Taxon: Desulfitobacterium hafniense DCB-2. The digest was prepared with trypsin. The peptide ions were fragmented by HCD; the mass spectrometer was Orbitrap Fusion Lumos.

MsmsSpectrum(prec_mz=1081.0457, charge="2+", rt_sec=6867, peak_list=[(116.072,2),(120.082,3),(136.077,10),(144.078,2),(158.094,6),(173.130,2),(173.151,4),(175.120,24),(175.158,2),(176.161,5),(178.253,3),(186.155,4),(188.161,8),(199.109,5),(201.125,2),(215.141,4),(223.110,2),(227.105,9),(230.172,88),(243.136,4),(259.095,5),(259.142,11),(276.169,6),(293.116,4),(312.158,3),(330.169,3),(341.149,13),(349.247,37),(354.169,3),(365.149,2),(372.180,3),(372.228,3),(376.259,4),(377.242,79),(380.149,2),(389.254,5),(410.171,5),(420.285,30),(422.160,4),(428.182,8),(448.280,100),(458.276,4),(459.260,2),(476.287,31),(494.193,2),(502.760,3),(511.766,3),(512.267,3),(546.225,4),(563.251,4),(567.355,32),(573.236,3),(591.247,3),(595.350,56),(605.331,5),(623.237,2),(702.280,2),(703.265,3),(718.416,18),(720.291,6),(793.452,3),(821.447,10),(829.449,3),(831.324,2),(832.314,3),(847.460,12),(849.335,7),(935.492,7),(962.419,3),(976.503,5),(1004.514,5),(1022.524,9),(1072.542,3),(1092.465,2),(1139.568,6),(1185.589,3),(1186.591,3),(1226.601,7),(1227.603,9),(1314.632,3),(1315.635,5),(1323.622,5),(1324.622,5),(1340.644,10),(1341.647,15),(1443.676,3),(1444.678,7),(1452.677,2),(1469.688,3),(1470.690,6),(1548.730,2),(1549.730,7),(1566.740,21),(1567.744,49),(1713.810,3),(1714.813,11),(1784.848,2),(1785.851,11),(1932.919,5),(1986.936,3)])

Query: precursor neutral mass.
2160.077 Da, found by subtracting 1.00728 from the m/z and multiplying the difference by 2.

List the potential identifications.
(tmt)-FAFPENSYEELESLTR
Conf.: 0.99

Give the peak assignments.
[(120.08, "immonium F"), (136.08, "immonium Y"), (158.09, "y1-NH3"), (173.13, "int(SL-CO)"), (175.12, "y1"), (199.11, "int(PE-CO)"), (201.13, "int(SL)"), (215.14, "int(LT)"), (227.11, "int(PE)"), (230.17, "tag ion"), (243.14, "int(EL)"), (259.10, "int(EE)"), (259.14, "y2-NH3"), (276.17, "y2"), (293.12, "int(YE)"), (312.16, "int(LES-H2O)"), (330.17, "int(LES)"), (341.15, "int(PEN)"), (349.25, "a1"), (354.17, "int(EEL-H2O)"), (365.15, "int(NSY)"), (372.18, "int(EEL)"), (372.23, "y3-NH3"), (377.24, "b1"), (380.15, "int(SYE)"), (389.25, "y3"), (420.29, "a2"), (422.16, "int(YEE)"), (428.18, "int(PENS)"), (448.28, "b2"), (458.28, "y4-H2O"), (459.26, "y4-NH3"), (476.29, "y4"), (494.19, "int(ENSY)"), (567.36, "a3"), (591.25, "int(PENSY)"), (595.35, "b3"), (605.33, "y5"), (718.42, "y6"), (720.29, "int(PENSYE)"), (793.45, "a5"), (821.45, "b5"), (829.45, "y7-H2O"), (847.46, "y7"), (935.49, "b6"), (976.50, "y8"), (1004.51, "b7-H2O"), (1022.52, "b7"), (1072.54, "precursor-NH3++"), (1139.57, "y9"), (1185.59, "b8"), (1186.59, "b8 iso1"), (1226.60, "y10"), (1227.60, "y10 iso1"), (1314.63, "b9"), (1323.62, "y11-NH3"), (1324.62, "y11-NH3 iso1"), (1340.64, "y11"), (1341.65, "y11 iso1"), (1443.68, "b10"), (1469.69, "y12"), (1470.69, "y12 iso1"), (1548.73, "y13-H2O"), (1566.74, "y13"), (1713.81, "y14"), (1784.85, "y15")]

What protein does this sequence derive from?
Serine--tRNA ligase (serS, B8FXX3), residues 287 to 302.